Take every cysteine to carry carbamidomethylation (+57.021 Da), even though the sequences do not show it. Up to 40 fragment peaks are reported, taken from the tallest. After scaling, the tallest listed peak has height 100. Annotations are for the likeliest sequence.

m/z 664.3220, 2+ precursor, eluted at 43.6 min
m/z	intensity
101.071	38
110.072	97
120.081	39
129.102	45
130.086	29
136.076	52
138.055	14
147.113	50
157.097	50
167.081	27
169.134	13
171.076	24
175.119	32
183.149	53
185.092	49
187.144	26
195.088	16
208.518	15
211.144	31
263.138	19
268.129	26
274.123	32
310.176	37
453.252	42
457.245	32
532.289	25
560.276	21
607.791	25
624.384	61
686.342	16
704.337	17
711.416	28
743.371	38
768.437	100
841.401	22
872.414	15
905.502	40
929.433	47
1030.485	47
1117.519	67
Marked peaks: 147.113 -> y1 +K | 310.176 -> y2 +Y | 457.245 -> y3 +F | 872.414 -> y7 | 929.433 -> y8 +G | 1030.485 -> y9 +T | 1117.519 -> y10 +S | 607.791 -> y11^2 +P | 211.144 -> b2 +LP | 129.102 -> y1-H2O | 130.086 -> y1-NH3 | 183.149 -> a2 | 101.071 -> imm(Q) | 120.081 -> imm(F) | 136.076 -> imm(Y)
Top candidate: LPSTGEGTQFYK (confidence 90%)
Modifications: none
Calculated mass: 1326.6456 Da
Precursor error: -12.1 ppm
Intensity explained: 42%
Backbone bonds with an ion: 8 of 11
From protein: heme oxygenase (biliverdin-producing) (HMOX2, A0ABI7WGS2)
Location: 177-188
Organism: Felis catus
Observed mass: 1326.629 Da
Order not fixed by the main ion series: E6-Q9

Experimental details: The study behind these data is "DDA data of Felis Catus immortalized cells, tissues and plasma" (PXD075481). Organism: Felis catus. The sample: material: brain tissue; health: healthy. Proteolysis was carried out with trypsin. How were the spectra acquired? On Q Exactive HF, using HCD.